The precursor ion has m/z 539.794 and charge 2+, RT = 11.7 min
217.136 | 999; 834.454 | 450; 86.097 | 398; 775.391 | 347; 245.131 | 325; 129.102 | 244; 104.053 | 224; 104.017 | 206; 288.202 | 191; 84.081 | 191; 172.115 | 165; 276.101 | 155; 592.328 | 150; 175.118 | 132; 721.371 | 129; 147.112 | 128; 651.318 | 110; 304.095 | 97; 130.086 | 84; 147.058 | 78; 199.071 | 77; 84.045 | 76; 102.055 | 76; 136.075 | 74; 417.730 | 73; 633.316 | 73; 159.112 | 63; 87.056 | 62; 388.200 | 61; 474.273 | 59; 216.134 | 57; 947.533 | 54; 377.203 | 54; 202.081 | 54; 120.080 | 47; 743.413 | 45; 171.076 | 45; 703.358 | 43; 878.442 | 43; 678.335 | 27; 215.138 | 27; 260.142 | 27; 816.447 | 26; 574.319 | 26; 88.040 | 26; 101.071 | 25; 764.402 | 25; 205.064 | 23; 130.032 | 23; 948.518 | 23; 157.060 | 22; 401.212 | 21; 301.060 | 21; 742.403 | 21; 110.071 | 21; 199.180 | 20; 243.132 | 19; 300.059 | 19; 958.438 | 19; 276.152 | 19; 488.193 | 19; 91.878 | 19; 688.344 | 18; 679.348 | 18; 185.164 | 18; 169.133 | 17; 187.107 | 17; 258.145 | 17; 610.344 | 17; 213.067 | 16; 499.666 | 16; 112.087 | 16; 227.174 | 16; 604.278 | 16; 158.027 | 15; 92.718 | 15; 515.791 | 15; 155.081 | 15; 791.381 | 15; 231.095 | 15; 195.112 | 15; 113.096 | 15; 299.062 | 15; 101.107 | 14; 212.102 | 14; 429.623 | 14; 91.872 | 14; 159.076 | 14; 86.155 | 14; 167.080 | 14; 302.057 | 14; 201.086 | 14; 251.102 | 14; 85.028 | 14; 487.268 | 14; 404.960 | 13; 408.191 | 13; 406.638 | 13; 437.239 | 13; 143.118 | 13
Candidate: MILESKTEK (confidence 99%)
Mods: none
Calculated monoisotopic mass: 1077.5740 Da
Cleavages seen: 7 of 8
Protein: Versican core protein (VCAN, P13611)
Residues: 525-533
Protein's organism: Homo sapiens
Neutral mass: 1077.573 Da
Residues whose order the peaks leave open: S5-K6
Labelled peaks:
ion	m/z
a2	217.136
y7	834.454
imm(L/I)	86.097
b2	245.131
y1-18	129.102
imm(M)	104.053
imm(K-17)	84.081
y5	592.328
y6	721.371
y1	147.112
y1-17	130.086
imm(E-18)	84.045
imm(E)	102.055
y7^2	417.730
y8^2	474.273
internal SK	216.134
y8	947.533
y3	377.203
y6-18	703.358
internal LE-28	215.138
y7-18	816.447
y5-18	574.319
internal IL-28	199.180
internal LE	243.132
y2	276.152
y2-18	258.145
internal IL	227.174
internal TE	231.095
imm(K)	101.107

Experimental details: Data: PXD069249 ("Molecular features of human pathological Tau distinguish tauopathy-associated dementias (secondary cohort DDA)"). The sample originates from Homo sapiens. Experimental condition: material: brain tissue, Brodmann area 39; extract: sarkosyl-insoluble fraction; clinical group: Pick's disease. The peptides come from proteins digested with trypsin. Data were collected with HCD fragmentation on Q Exactive HF.